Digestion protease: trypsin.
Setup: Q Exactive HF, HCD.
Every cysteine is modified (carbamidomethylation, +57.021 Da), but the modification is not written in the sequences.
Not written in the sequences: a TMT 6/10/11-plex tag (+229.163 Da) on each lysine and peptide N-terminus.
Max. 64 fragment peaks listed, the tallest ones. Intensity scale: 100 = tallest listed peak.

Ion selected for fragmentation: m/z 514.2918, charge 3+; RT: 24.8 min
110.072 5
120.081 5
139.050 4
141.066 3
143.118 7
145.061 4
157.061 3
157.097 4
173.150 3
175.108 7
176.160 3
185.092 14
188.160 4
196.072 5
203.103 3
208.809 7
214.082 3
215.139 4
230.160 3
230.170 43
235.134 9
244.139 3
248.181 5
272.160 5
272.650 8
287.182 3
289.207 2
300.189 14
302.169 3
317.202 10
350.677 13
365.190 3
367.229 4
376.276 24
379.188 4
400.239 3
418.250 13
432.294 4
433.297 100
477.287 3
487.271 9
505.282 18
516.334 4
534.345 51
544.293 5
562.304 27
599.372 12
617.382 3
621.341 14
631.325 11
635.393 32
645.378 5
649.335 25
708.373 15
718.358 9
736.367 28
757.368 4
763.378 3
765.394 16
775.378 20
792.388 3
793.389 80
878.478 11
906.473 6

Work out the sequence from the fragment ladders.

With m/z 514.2918 and charge 3+, the precursor has a neutral mass of 1539.854 Da.

y ladder, read from the C-terminal end, beginning with water plus a proton (19.018):
y1 376.276: +357.258 = K(+229.16)
y2 433.297: +57.021 = G
y3 534.345: +101.048 = T
y4 635.393: +101.048 = T
Delta (MH+ - last y): 905.47 = a stretch that the mass alone does not identify

b ions read from the N-terminal end; the starting point is a proton (1.007):
b1 317.202: +316.195 = S with the terminal +229.16
b2 418.250: +101.048 = T
b3 505.282: +87.032 = S
b4 562.304: +57.022 = G
b5 649.335: +87.031 = S
b6 736.367: +87.032 = S
b7 793.389: +57.022 = G
b8 906.473: +113.084 = L/I

The peptide comes out as STSGSSGLTTGK, calculated mass 1539.851 Da. Note that the steps do not separate L from I.

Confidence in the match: secure
Annotation: y1 at 376.276, y2 at 433.297, y3 at 534.345, y4 at 635.393, b1 at 317.202, b2 at 418.250, b3 at 505.282, b4 at 562.304, b5 at 649.335, b6 at 736.367, b7 at 793.389, b8 at 906.473, y3-H2O at 516.334, y4-H2O at 617.382, b2-H2O at 400.239, b3-H2O at 487.271, b4-H2O at 544.293, b5-H2O at 631.325, b6-H2O at 718.358, b7-H2O at 775.378, a1 at 289.207, a3 at 477.287, a5 at 621.341, a6 at 708.373, a7 at 765.394, a8 at 878.478, int(SG) at 145.061, int(TT-CO) at 175.108, int(TT-H2O) at 185.092, int(TT) at 203.103, int(LT) at 215.139, int(GLT) at 272.160, cleaved tag at 230.170